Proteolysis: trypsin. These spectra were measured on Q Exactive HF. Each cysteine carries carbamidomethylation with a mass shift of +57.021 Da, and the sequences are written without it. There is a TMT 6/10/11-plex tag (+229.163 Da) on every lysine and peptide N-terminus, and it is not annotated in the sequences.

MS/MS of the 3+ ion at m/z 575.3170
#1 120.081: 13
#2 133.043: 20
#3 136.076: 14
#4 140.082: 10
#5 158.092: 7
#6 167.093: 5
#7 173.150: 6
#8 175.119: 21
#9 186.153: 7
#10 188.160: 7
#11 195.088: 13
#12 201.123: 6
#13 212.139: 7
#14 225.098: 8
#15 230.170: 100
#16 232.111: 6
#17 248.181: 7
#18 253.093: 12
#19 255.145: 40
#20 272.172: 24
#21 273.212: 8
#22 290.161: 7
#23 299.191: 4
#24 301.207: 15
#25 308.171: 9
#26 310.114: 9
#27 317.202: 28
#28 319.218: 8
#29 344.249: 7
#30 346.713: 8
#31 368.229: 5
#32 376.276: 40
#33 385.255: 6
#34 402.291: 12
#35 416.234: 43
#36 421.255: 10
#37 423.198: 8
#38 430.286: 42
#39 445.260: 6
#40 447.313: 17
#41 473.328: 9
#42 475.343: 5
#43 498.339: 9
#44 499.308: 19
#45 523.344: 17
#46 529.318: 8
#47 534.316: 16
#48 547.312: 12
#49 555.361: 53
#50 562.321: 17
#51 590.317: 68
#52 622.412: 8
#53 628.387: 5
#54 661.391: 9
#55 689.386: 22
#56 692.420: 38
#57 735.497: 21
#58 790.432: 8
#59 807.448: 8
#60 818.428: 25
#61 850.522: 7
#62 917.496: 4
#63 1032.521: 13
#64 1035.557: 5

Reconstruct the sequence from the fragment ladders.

The 3+ precursor at m/z 575.3170 corresponds to a neutral mass of 1722.929 Da.

y series, reading in from the C-terminus, initial value water plus a proton (19.018):
y1 175.119: +156.101 = R
y2 272.172: +97.053 = P
y3 385.255: +113.083 = L/I
y4 498.339: +113.084 = L/I
y5 555.361: +57.022 = G
y6 692.420: +137.059 = H
y7 807.448: +115.028 = D
y9 1035.557: +228.109 = a gap, perhaps D + L/I, or E + V, or M + P
Final y -> MH+: 688.38 = an unassigned stretch

b fragments, read from the N-terminus, starting with one proton (1.007):
b1 317.202: +316.195 = S with the terminal +229.16
b2 430.286: +113.084 = L/I
b3 590.317: +160.031 = C(+57.02)
b4 689.386: +99.069 = V
b5 818.428: +129.042 = E
b6 917.496: +99.068 = V
b7 1032.521: +115.025 = D

Match = SICVEVDHGLLPR, mass (calc.) = 1722.929 Da. The steps do not tell L from I, so the letters chosen there are not shown by the ladders.

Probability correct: 0.99
Labelled peaks:
- 133.04: immonium C(cam)
- 158.09: y1-NH3
- 167.09: int HG-CO
- 175.12: y1
- 195.09: int HG
- 225.10: int DH-CO
- 230.17: cleaved tag
- 253.09: int DH
- 255.15: y2-NH3
- 272.17: y2
- 308.17: int HGL
- 310.11: int DHG
- 317.20: b1
- 346.71: y6++
- 368.23: y3-NH3
- 385.26: y3
- 402.29: a2
- 421.26: int HGLL
- 423.20: int DHGL
- 430.29: b2
- 498.34: y4
- 555.36: y5
- 562.32: a3
- 590.32: b3
- 661.39: a4
- 689.39: b4
- 692.42: y6
- 790.43: a5
- 807.45: y7
- 818.43: b5
- 917.50: b6
- 1032.52: b7
- 1035.56: y9